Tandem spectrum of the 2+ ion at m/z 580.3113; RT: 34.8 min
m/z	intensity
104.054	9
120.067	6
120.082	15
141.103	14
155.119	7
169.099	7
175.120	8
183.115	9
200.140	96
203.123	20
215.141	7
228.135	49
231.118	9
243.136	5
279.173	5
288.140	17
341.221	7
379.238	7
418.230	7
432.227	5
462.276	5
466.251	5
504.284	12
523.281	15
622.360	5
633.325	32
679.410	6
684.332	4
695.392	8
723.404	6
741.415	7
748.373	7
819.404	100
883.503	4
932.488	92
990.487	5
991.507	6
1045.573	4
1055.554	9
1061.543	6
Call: NIIWEELSR
Chance of being right: 99%
Modifications: none | Explained intensity: 64% | Backbone bonds with an ion: 6 of 8 | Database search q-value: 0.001 | Observed mass: 1158.608 Da | Order taken from the database: E6-S8
Peak assignments:
y1 175.120
y4 504.284
y5 633.325
y6 819.404
y7 932.488
y8 1045.573
b2 228.135
b3 341.221
a2 200.140
int EL-CO 215.141
int EL 243.136

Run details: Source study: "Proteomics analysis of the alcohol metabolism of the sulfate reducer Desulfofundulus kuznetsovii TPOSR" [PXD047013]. The biological source of the sample is Desulfofundulus sp. TPOSR. Conditions of this sample: strain: TPOSR (DSM 110707); genome: GCF_011393055.1; material: cells; treatment: methanol (20 mM) as electron donor; time: mid-exponential phase. Enzyme: trypsin. Spectra from Orbitrap Exploris 480, fragmentation method HCD.